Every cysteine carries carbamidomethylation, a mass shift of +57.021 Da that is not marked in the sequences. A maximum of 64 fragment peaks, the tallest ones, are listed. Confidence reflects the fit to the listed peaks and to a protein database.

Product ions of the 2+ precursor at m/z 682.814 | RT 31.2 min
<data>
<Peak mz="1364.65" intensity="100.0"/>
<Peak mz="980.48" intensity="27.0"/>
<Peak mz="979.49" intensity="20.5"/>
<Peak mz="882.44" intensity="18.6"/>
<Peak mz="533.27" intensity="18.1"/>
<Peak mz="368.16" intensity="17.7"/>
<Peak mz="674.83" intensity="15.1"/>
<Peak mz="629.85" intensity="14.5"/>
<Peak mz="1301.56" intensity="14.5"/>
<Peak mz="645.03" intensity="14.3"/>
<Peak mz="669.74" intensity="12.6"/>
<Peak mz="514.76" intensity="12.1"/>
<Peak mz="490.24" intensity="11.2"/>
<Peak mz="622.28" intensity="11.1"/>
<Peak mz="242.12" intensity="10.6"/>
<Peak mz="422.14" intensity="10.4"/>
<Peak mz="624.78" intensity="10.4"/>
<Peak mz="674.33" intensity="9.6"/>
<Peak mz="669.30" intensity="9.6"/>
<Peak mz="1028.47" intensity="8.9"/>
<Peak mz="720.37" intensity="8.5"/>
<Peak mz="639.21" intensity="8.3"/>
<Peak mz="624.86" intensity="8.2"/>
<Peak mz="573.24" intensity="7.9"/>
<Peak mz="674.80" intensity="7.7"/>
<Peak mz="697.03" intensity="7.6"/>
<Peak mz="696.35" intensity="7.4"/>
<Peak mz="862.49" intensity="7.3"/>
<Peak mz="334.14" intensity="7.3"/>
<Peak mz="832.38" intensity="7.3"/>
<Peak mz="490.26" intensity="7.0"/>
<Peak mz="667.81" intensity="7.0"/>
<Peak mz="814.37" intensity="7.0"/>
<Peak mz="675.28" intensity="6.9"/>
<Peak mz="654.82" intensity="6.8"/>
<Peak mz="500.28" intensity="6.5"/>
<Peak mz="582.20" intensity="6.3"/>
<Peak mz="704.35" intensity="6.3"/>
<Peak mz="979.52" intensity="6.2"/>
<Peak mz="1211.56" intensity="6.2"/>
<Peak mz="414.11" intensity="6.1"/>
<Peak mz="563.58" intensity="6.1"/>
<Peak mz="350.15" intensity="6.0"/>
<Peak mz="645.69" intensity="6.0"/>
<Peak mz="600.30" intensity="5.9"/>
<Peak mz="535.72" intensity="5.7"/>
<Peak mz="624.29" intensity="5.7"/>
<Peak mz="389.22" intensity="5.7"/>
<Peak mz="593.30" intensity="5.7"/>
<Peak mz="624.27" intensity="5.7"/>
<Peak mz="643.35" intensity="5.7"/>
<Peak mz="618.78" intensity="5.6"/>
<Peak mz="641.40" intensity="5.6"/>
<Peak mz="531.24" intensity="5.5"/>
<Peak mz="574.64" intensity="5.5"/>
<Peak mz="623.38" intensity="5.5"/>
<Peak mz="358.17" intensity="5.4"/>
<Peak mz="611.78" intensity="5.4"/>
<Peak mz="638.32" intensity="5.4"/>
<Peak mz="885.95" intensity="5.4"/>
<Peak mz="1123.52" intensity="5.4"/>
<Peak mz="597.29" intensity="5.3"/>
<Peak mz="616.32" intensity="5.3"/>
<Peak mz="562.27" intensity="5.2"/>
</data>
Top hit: GPSGSPWYGSDRV
Conf.: 65%
Runners-up: another sequence or form - 35%
Observed mass: 1363.613 Da
Peak labels: y3 at 389.22 | y5 at 533.27 | y6 at 696.35 | y8 at 979.49 | y8++ at 490.24 | y10 at 1123.52 | y10++ at 562.27 | b3 at 242.12 | b7 at 669.30 | b8 at 832.38 | b12++ at 624.27 | b5-H2O at 368.16 | b8-H2O at 814.37

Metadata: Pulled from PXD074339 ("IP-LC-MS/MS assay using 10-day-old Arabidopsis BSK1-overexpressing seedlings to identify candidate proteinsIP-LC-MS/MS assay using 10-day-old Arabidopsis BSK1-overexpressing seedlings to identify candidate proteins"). organism=Arabidopsis thaliana. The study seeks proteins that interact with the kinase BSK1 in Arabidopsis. Sample details: material: seedlings; time: 10 days; extract: anti-GFP immunoprecipitation. Digestion protease: trypsin. Mass spectrometer timsTOF Pro, fragmentation CID.